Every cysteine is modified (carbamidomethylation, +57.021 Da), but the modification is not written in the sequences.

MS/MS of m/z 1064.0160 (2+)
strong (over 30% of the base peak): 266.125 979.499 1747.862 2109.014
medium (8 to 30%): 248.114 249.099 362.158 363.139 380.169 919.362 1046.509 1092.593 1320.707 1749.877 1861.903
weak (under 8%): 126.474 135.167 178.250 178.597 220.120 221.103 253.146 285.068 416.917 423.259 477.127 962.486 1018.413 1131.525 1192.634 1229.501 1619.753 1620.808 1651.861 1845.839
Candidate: QHNPSNEEVIPWETYRK
Assignment confidence: highly likely, 90%
Error: -0.3 ppm
Share of listed intensity explained: 70%
Bonds covered: 5 of 16
Organism: Trichoplusia ni
Precursor neutral mass: 2126.017 Da
Stretches of unproven order: Q1-H2, P4-E7, E8-V9, P11-K17
Explained peaks:
979.499	y7
1092.593	y8
1320.707	y10
1747.862	y14
1861.903	y15
266.125	b2
380.169	b3
962.486	y7-NH3
248.114	b2-H2O
249.099	b2-NH3
362.158	b3-H2O
363.139	b3-NH3
919.362	b8-NH3
1018.413	b9-NH3
1131.525	b10-NH3

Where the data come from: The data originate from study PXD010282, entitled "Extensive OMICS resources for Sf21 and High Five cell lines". Organisms in this study: Spodoptera frugiperda and Trichoplusia ni. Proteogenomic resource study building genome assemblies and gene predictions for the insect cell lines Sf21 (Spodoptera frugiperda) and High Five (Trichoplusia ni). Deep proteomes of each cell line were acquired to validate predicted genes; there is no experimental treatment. Recorded for this sample: strain: High Five; material: cells; extract: tryptic peptides, high pH reversed-phase prefractionated; method: MaxQuant Andromeda peak list, HCD FTMS. Peptides were generated by digestion with trypsin. Where isotope peaks gave a fragment's charge, it was converted to its singly charged m/z.